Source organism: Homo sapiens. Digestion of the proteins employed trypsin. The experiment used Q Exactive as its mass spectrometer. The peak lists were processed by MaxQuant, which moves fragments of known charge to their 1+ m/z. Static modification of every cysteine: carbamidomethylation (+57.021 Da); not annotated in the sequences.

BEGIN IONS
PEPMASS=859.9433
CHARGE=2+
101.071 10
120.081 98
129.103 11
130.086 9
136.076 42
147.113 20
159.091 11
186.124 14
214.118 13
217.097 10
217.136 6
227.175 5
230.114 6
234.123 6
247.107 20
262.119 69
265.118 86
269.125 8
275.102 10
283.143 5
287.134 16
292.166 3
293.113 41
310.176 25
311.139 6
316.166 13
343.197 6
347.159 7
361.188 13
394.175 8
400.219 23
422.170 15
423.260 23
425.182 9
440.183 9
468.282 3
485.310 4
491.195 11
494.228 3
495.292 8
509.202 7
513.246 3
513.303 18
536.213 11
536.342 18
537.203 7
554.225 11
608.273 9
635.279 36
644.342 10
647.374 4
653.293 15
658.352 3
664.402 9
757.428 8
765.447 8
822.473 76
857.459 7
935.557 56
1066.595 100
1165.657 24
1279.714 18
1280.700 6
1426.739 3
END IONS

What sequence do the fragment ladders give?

The precursor is at m/z 859.9433, its charge is 2+, and its neutral mass is 1717.872 Da.

Starting from water plus a proton (19.018), the y series reads from the C-terminus:
y1 147.113: +128.095 = K
y2 310.176: +163.063 = Y
y3 423.260: +113.084 = L/I
y4 536.342: +113.082 = L/I
y5 664.402: +128.060 = Q
y6 765.447: +101.045 = T
y7 822.473: +57.026 = G
y8 935.557: +113.084 = L/I
y9 1066.595: +131.038 = M
y10 1165.657: +99.062 = V
y11 1279.714: +114.057 = N
MH+ minus the last y ion: 439.17 = a gap that this step does not resolve

b ions read from the N-terminal end; the starting point is a proton (1.007):
b2 293.113: +292.106 = perhaps E + Y (order unknown)
b3 440.183: +147.070 = F
b4 554.225: +114.042 = N
b5 653.293: +99.068 = V

The steps fix <gap 292.106>FNVMLGTQLLYK, where a mass stands for residues that they leave open. Leu and Ile weigh the same, so both are written L.

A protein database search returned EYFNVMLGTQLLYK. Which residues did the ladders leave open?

- EY: calculated 292.106, observed 292.106
Peptide mass: 1717.875 Da (calculated).

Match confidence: confident, 99%
Marked peaks:
mz,ion
101.071,imm Q
120.081,imm F
129.103,y1-H2O
130.086,y1-NH3
136.076,imm Y
147.113,y1
186.124,internal NV-CO
214.118,internal NV
227.175,internal LL
230.114,internal TQ
234.123,internal FN-CO
262.119,internal FN
265.118,a2
269.125,internal GTQ-H2O
275.102,b2-H2O
283.143,internal YF-CO
287.134,internal GTQ
292.166,y2-H2O
293.113,b2
310.176,y2
311.139,internal YF
343.197,internal TQL
361.188,internal FNV
400.219,internal LGTQ
422.170,b3-H2O
423.260,y3
425.182,internal YFN
440.183,b3
468.282,y8²⁺
536.213,b4-H2O
536.342,y4
537.203,b4-NH3
554.225,b4
635.279,b5-H2O
647.374,y5-NH3
653.293,b5
664.402,y5
765.447,y6
822.473,y7
935.557,y8
1066.595,y9
1165.657,y10
1279.714,y11